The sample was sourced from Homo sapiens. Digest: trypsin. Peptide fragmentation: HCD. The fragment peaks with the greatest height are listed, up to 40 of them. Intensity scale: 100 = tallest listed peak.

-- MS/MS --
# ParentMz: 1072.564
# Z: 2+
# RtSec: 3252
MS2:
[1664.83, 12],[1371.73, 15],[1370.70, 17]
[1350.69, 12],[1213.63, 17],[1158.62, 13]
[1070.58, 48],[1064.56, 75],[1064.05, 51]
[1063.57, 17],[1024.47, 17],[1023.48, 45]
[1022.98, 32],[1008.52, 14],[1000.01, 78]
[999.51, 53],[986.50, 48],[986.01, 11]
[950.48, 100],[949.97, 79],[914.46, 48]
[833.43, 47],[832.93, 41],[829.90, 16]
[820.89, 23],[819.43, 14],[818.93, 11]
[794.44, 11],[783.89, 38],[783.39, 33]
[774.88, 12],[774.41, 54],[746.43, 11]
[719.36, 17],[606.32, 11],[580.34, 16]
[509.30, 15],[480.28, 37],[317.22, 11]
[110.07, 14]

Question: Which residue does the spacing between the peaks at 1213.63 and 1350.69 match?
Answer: Here the gap is 137.06, a match for histidine (H) with its residue mass of 137.06.

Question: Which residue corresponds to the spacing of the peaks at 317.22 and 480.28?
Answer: The gap comes to 163.06. The residue that fits is tyrosine (Y), residue mass 163.06.

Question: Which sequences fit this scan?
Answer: RFTAQGLPDLNHSQVYAVK
Chance of being right: 99%
Alternative assignments: none close

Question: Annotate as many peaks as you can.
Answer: 317.22 [y3], 480.28 [y4], 794.44 [y7], 1158.62 [y10], 1370.70 [y12], 774.41 [b7], 986.50 [b9], 1213.63 [b11], 1350.69 [b12], 719.36 [b13++], 783.39 [b14++], 1664.83 [b15], 832.93 [b15++], 914.46 [b16++], 949.97 [b17++], 999.51 [b18++], 986.01 [y18-NH3++], 774.88 [b14-NH3++], 746.43 [a7], 1063.57 [p-H2O++], 1064.05 [p-NH3++], 110.07 [Imm-H], 783.89 [b14++ 13C], 833.43 [b15++ 13C], 950.48 [b17++ 13C], 1000.01 [b18++ 13C], 1064.56 [p-NH3++ 13C]

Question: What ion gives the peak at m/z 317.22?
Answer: The peak at m/z 317.22 belongs to y3, i.e. the last 3 residues (AVK), charge 1+.

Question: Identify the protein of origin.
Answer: Regulator of nonsense transcripts 1 (UPF1, Q92900), residues 473 to 491.

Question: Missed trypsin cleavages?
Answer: Uncut after R1; total 1.

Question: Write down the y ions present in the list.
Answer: y3, y4, y7, y10 and y12.